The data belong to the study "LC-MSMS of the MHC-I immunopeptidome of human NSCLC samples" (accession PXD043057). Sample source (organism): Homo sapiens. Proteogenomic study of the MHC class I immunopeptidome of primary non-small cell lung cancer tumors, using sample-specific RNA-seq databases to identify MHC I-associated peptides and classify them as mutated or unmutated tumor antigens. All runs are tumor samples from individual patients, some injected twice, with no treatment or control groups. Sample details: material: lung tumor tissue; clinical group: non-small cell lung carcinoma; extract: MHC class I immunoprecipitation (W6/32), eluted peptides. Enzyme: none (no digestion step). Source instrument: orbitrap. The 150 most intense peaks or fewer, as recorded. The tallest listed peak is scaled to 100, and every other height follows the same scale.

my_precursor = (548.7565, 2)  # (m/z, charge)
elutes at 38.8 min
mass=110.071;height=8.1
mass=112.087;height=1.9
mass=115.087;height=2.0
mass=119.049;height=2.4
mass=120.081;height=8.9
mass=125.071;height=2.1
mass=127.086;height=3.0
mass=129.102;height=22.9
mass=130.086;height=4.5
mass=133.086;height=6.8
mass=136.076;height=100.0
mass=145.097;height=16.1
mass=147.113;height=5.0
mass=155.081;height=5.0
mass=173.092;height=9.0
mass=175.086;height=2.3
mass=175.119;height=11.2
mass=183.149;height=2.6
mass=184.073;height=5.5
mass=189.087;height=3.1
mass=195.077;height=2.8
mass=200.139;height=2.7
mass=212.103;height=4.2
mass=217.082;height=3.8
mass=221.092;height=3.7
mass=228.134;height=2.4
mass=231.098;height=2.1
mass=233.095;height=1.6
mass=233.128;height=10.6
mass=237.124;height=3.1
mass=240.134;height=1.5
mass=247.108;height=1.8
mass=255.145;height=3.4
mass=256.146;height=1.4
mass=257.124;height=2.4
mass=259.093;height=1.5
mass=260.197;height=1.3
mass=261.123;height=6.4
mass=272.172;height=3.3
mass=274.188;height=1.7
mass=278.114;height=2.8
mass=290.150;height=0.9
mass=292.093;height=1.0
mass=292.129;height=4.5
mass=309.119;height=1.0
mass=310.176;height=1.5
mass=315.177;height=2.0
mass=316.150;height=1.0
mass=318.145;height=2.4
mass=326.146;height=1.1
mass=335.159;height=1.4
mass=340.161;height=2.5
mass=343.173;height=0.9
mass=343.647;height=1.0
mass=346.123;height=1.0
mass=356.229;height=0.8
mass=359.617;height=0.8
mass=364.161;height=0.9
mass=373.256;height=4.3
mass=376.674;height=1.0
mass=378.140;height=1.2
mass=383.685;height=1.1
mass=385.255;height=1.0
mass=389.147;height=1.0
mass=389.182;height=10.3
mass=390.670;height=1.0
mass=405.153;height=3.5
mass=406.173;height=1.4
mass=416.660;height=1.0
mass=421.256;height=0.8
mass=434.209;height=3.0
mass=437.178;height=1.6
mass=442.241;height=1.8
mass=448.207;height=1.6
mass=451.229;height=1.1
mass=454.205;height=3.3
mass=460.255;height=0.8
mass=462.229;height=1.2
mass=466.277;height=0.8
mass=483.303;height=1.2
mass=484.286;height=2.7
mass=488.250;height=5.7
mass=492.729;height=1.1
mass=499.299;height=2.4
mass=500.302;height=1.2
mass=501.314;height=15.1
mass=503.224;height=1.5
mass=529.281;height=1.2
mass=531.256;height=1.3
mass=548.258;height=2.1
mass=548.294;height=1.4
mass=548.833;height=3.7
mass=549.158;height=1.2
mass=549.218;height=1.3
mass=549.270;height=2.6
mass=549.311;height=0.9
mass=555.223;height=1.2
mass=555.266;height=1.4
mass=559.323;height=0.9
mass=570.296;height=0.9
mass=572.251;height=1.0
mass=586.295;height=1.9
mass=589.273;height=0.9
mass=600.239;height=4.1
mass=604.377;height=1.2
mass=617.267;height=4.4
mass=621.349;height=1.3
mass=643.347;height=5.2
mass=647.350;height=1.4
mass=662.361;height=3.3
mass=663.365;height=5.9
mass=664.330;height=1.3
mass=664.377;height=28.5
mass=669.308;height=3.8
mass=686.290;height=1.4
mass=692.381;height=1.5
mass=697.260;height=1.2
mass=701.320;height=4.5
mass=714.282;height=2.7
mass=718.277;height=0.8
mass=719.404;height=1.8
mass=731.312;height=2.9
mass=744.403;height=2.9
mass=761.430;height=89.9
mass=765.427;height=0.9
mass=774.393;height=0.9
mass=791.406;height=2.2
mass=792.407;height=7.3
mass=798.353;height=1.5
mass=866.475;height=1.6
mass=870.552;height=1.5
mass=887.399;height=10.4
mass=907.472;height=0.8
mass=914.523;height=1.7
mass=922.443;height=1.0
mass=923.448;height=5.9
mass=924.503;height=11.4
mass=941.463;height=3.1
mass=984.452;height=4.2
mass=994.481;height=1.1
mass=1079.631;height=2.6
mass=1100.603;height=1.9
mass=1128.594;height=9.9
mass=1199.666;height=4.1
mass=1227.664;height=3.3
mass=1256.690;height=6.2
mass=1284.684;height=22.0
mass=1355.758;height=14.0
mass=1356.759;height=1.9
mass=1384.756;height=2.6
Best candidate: NPNQYNYIA (probable, 90%)
Theoretical neutral mass: 1095.4985 Da
Taxon: Homo sapiens
Measured neutral mass: 1095.498 Da
Explained peaks: [(136.08, "imm(Y)"), (617.27, "b5"), (212.10, "b2"), (600.24, "b5-NH3"), (454.21, "b4"), (731.31, "b6"), (195.08, "b2-NH3"), (714.28, "b6-NH3"), (437.18, "b4-NH3"), (326.15, "b3"), (309.12, "b3-NH3"), (589.27, "a5")]
Apparently also in the isolation window: ATYPYQVVR/2 at m/z 548.79, with b2 173.09, y1 175.12, y2 274.19, y3 373.26, y4 501.31, y5 664.38, y6 761.43